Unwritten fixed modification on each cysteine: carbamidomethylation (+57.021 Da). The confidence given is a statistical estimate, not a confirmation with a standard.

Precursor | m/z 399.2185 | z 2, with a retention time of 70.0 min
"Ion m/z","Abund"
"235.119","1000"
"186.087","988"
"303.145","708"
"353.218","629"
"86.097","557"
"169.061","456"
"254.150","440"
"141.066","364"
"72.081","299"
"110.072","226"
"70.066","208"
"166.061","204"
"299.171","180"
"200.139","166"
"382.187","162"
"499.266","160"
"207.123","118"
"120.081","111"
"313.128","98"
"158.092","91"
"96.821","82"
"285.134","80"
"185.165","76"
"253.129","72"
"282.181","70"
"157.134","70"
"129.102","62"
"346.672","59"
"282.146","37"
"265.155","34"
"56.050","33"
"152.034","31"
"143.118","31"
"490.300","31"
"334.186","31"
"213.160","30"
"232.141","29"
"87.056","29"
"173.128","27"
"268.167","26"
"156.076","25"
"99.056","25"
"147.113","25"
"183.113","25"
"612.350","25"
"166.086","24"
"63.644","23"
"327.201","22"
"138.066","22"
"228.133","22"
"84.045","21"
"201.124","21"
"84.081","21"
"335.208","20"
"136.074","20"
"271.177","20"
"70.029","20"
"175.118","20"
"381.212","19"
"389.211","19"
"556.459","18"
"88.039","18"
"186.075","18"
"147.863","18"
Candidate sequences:
#1 ANLVPHF 90%
Modifications: none
Formula: C38H56N10O9
Bond coverage: 4 of 6
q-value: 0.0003
Species: Escherichia coli
Stretches of unproven order: A1-N2, V4-P5
Explained peaks: y1 +F = 166.086, y2 +H = 303.145, y4 +VP = 499.266, y5 +L = 612.350, b2 +AN = 186.087, b3 +L = 299.171, y2-H2O = 285.134, y3-H2O = 382.187, b2-NH3 = 169.061, b3-NH3 = 282.146, b4-NH3 = 381.212, a2 = 158.092, a3 = 271.177, internal-LV-CO = 185.165, internal-NL-CO = 200.139, internal-PH-CO = 207.123, internal-LV = 213.160, internal-NL = 228.133, internal-PH = 235.119, internal-NLV = 327.201, internal-VPH = 334.186, imm(P) = 70.066, imm(V) = 72.081, imm(L/I) = 86.097, imm(N) = 87.056, imm(H) = 110.072, imm(F) = 120.081

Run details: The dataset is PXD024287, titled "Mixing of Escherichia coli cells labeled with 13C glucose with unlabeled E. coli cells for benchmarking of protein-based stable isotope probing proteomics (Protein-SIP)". Material from Escherichia coli was analysed. Sample conditions: strain: K-12; material: cell pellet; medium: M9 minimal medium with glucose. The digest was prepared with trypsin. Acquired on Q Exactive Plus with HCD.